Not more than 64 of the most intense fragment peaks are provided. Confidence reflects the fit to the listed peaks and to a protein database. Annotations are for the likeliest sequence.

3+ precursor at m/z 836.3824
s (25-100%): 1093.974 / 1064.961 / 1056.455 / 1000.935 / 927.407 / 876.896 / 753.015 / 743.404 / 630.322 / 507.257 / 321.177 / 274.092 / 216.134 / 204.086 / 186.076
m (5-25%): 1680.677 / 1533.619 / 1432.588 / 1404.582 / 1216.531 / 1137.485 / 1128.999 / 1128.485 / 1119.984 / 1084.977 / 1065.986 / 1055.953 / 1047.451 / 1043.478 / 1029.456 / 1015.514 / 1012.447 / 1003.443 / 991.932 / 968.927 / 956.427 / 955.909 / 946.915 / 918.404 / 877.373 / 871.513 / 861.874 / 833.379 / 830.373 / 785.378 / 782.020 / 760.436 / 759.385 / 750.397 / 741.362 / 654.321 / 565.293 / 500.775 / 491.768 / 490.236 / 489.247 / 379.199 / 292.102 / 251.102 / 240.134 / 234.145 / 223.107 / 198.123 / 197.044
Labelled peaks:
234.145	y2
321.177	y3
785.378	y7
833.379	y15 2+
876.896	y16 2+
927.407	y17 2+
1000.935	y18 2+
1064.961	y19 2+
1128.999	y20 2+
753.015	y20 3+
782.020	y21 3+
251.102	b2
379.199	b3
507.257	b4
654.321	b5
861.874	b15 2+
955.909	b17 2+
1029.456	b18 2+
1093.974	b19 2+
1137.485	b20 2+
216.134	y2-H2O
918.404	y17-H2O 2+
991.932	y18-H2O 2+
1055.953	y19-H2O 2+
1056.455	y19-NH3 2+
1119.984	y20-H2O 2+
489.247	b4-H2O
490.236	b4-NH3
1012.447	b9-H2O
946.915	b17-H2O 2+
1084.977	b19-H2O 2+
1128.485	b20-H2O 2+
223.107	a2
830.373	parent-H2O 3+
Top hit: YSKQFTSSTSYNRGDSTFESKS - confident
Modified residues: none; Share of listed intensity explained: 63%; Taxon: Homo sapiens; Order not shown by the fragments: S8-D15, S16-T17, K21-S22

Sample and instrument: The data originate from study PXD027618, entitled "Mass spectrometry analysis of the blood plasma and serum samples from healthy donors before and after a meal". Sample source (organism): Homo sapiens. The peptides were measured without protease digestion. Note that the instrument was Q Exactive HF.